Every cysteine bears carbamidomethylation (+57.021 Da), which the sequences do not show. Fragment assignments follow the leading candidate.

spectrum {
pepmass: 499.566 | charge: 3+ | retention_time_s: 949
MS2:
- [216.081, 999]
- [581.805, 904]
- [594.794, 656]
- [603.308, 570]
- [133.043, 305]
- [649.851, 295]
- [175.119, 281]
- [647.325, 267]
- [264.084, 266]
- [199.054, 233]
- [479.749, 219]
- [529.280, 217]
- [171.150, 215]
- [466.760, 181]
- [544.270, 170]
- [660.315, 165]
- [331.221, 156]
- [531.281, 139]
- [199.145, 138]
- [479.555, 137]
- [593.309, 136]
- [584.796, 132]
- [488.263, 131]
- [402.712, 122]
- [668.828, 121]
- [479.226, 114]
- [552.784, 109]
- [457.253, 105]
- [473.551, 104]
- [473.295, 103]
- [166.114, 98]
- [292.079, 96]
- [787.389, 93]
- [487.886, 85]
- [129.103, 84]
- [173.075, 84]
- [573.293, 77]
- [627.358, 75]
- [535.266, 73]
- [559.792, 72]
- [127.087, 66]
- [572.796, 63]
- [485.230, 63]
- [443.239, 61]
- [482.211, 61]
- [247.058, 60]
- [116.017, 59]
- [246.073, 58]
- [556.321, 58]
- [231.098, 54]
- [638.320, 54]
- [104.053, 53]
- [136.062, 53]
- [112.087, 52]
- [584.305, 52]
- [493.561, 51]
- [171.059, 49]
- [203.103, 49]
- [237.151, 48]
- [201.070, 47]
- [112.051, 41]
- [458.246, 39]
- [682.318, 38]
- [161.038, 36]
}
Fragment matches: 175.12 -> y1 +R; 331.22 -> y2 +R; 166.11 -> y2++; 402.71 -> y6++; 488.26 -> y7++ +K[+43.0058]; 552.78 -> y8++ +E; 603.31 -> y9++ +T; 668.83 -> y10++ +M; 292.08 -> b2 +CM; 443.24 -> y3-NH3; 556.32 -> y4-NH3; 627.36 -> y5-NH3; 787.39 -> y6-NH3; 479.75 -> y7-NH3++; 544.27 -> y8-NH3++; 594.79 -> y9-NH3++; 660.32 -> y10-NH3++; 133.04 -> a1; 264.08 -> a2; 493.56 -> parent-H2O+++; 104.05 -> imm. M; 112.09 -> imm. R-NH3
Call: CMTEK[+43.0058]CAIERR [high]
Modifications: carbamylation on K5
Matched intensity: 40%
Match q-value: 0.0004
Protein match: Small ribosomal subunit protein uS4 (rpsD, A0A0S4KTV4)
Taxon: Candidatus Nitrospira
Stretches of unproven order: C6-E9

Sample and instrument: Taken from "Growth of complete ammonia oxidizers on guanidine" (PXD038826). Sample: Candidatus Nitrospira inopinata. For digestion, trypsin was used. Note that the data were acquired on Q Exactive HF with HCD fragmentation.